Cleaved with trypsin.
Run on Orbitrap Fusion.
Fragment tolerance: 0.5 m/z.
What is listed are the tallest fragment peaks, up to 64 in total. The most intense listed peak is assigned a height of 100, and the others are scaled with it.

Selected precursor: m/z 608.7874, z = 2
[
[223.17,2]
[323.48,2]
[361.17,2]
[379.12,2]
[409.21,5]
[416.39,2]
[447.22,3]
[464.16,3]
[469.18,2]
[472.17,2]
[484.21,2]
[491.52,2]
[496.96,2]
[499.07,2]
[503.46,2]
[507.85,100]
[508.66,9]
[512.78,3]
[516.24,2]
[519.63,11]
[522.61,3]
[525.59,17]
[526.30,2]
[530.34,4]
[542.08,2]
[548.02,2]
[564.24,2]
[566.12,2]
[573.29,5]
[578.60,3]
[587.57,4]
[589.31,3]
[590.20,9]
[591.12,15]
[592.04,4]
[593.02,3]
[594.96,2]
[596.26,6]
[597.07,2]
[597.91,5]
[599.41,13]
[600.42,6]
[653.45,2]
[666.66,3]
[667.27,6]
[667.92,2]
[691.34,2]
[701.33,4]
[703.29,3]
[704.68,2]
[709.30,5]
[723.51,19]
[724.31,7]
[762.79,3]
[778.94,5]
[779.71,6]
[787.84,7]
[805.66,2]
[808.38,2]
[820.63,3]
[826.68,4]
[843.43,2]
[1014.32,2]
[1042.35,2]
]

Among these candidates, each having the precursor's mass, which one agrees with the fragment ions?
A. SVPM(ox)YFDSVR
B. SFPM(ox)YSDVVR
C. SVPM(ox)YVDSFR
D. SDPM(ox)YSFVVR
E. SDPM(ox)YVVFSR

Answer: E
b and y ions that find a matching peak: 2 for A, 2 for B, 3 for C, 4 for D and 8 for E.

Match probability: 0.99
Fragment ions:
ion	m/z
y3	409.21
b4	447.22
y8++	507.85
y5-H2O	589.31
y5-NH3	590.20
precursor-H2O++	599.41
b6-H2O	691.34
b6	709.30
b7	808.38